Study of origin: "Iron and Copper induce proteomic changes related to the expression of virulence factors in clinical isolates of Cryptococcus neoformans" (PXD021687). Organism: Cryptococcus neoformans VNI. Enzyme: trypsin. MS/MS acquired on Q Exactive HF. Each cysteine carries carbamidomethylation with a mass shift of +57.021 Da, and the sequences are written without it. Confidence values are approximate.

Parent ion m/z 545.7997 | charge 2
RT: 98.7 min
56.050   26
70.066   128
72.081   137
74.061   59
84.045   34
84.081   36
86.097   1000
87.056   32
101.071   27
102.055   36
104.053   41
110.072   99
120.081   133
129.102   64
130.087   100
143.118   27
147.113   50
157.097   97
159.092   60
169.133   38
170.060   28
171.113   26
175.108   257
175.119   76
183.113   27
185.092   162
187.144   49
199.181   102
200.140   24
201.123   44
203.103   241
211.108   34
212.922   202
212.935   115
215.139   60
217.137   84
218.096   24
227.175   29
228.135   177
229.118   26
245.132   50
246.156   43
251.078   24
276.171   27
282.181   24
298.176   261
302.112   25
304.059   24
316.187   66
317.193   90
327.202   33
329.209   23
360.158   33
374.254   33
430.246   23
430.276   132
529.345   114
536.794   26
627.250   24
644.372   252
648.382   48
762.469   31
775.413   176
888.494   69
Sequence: TTLMDVLAAR (confidence 99%)
Modifications: none
Elemental formula: C46H83N13O15S
Calculated monoisotopic mass: 1089.5852 Da
Mass error: -0.4 ppm
Backbone bonds with an ion: 8 of 9
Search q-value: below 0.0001
Observed mass: 1089.585 Da
Order taken from the database: none
Marked peaks:
56.050   26 (?)
70.066   128 (?)
72.081   137 (imm(V))
74.061   59 (a1)
84.045   34 (?)
84.081   36 (?)
86.097   1000 (imm(L/I))
87.056   32 (?)
101.071   27 (?)
102.055   36 (?)
104.053   41 (imm(M))
110.072   99 (?)
120.081   133 (?)
129.102   64 (?)
130.087   100 (?)
143.118   27 (?)
147.113   50 (?)
157.097   97 (?)
159.092   60 (?)
169.133   38 (?)
170.060   28 (?)
171.113   26 (?)
175.108   257 (a2)
175.119   76 (y1)
183.113   27 (?)
185.092   162 (b2-H2O)
187.144   49 (int(TL-CO))
199.181   102 (?)
200.140   24 (?)
201.123   44 (?)
203.103   241 (b2)
211.108   34 (?)
212.922   202 (?)
212.935   115 (?)
215.139   60 (int(TL))
217.137   84 (int(LM-CO))
218.096   24 (?)
227.175   29 (?)
228.135   177 (?)
229.118   26 (?)
245.132   50 (int(LM))
246.156   43 (y2)
251.078   24 (?)
276.171   27 (?)
282.181   24 (?)
298.176   261 (b3-H2O)
302.112   25 (?)
304.059   24 (?)
316.187   66 (b3)
317.193   90 (y3)
327.202   33 (?)
329.209   23 (?)
360.158   33 (int(LMD))
374.254   33 (?)
430.246   23 (?)
430.276   132 (y4)
529.345   114 (y5)
536.794   26 (precursor-H2O++)
627.250   24 (?)
644.372   252 (y6)
648.382   48 (?)
762.469   31 (?)
775.413   176 (y7)
888.494   69 (y8)